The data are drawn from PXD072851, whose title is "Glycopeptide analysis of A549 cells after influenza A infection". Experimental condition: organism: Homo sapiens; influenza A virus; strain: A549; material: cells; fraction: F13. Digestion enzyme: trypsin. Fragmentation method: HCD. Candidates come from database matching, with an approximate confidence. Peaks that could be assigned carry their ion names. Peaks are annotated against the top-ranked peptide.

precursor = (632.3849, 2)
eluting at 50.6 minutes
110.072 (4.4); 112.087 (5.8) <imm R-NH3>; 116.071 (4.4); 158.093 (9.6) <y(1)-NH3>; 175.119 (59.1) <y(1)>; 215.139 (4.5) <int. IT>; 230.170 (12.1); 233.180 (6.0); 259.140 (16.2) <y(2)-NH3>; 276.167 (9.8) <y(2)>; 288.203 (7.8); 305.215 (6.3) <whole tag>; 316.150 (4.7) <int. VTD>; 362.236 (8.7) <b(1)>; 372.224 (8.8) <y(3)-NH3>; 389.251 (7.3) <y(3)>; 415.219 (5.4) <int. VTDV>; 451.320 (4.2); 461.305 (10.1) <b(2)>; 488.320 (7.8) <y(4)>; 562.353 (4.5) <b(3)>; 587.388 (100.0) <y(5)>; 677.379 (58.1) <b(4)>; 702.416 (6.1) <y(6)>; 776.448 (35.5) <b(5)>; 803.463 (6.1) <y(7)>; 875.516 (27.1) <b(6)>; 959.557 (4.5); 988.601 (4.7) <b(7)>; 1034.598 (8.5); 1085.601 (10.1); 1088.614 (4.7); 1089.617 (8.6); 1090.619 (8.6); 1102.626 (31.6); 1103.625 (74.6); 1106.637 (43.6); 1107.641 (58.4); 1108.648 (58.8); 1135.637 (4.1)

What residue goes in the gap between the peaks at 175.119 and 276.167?
They sit 101.048 apart, and that matches threonine (T) (residue mass 101.048).

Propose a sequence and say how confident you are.
[+304.2071]-GVTDVVITR
ID confidence: confident, 99%
Alternative assignments: none in contention

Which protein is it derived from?
2-oxoglutarate and iron-dependent oxygenase domain-containing protein 3 (OGFOD3, Q6PK18, Homo sapiens), residues 111 to 119.

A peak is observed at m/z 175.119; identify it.
For m/z 175.119, the assignment is y(1): the last residue (R), charge 1+.